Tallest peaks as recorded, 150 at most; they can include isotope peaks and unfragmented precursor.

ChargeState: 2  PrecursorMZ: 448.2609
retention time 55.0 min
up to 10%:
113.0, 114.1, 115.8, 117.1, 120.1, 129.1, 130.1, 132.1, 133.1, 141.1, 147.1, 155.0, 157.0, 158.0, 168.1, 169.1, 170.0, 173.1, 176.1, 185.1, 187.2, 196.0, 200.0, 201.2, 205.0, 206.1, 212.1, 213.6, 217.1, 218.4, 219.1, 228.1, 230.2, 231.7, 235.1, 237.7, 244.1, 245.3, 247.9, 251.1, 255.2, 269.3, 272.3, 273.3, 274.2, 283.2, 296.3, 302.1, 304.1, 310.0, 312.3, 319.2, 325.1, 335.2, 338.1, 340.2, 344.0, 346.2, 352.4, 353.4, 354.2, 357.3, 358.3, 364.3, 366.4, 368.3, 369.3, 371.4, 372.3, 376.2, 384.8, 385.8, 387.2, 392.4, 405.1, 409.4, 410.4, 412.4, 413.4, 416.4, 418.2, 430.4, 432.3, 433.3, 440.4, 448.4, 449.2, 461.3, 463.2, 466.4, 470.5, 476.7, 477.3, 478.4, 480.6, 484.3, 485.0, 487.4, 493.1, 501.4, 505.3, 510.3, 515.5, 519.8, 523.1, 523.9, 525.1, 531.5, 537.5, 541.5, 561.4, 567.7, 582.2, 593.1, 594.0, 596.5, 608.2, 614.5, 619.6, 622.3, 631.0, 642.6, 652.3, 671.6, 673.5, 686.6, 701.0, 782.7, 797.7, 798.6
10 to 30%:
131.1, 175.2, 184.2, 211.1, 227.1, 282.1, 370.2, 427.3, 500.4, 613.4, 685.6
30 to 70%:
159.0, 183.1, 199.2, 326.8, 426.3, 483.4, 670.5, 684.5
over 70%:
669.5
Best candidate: LLWGPGPR, 99%
Mods: none | Precursor mass error: -0.4 ppm | Explained intensity: 37% | Bonds covered: 5 of 7 | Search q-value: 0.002 | Measured neutral mass: 894.507 Da | Order not shown by the fragments: P5-G6
Peak labels: y1 (175.2) | y2 (272.3) | y4 (426.3) | y5 (483.4) | y6 (669.5) | b2 (227.1) | y2-NH3 (255.2) | y5-NH3 (466.4) | a2 (199.2) | Imm-W (159.0) | y4 13C (427.3) | y5 13C (484.3) | y6 13C (670.5)

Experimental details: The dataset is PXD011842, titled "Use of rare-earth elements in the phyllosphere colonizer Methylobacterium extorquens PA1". The material is from Methylorubrum extorquens PA1. Experimental condition: strain: PA1; material: bacterial cells. The proteins had been digested by trypsin. Fragment spectra were generated by HCD and measured on Orbitrap Fusion. Expect fragment mass errors of up to 0.5 m/z.